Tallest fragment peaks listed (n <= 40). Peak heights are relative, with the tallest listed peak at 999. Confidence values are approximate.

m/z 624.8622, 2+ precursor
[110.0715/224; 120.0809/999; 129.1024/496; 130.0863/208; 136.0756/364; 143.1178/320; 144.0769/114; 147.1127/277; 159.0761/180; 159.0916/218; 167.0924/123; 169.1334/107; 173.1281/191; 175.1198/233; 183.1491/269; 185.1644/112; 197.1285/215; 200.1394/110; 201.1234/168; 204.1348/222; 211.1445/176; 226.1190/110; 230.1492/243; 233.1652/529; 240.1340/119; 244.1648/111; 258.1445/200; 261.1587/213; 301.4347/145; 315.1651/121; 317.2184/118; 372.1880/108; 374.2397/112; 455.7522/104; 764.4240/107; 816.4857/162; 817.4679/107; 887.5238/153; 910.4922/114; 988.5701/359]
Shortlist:
1. LFTAE[Carbamidomethyl]SLIGLK | 50%
Observed mass: 1247.710 Da
Assigned peaks: 120.08 = imm(F), 129.10 = y1-H2O, 130.09 = y1-NH3, 147.11 = y1, 233.17 = a2, 261.16 = b2, 317.22 = y3, 816.49 = y7, 887.52 = y8, 988.57 = y9

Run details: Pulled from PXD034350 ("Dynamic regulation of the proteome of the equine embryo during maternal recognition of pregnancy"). The specimen is from Equus caballus. The sample: material: embryo (conceptus). Proteolysis: trypsin. Instrument = Q Exactive HF; fragmentation = HCD.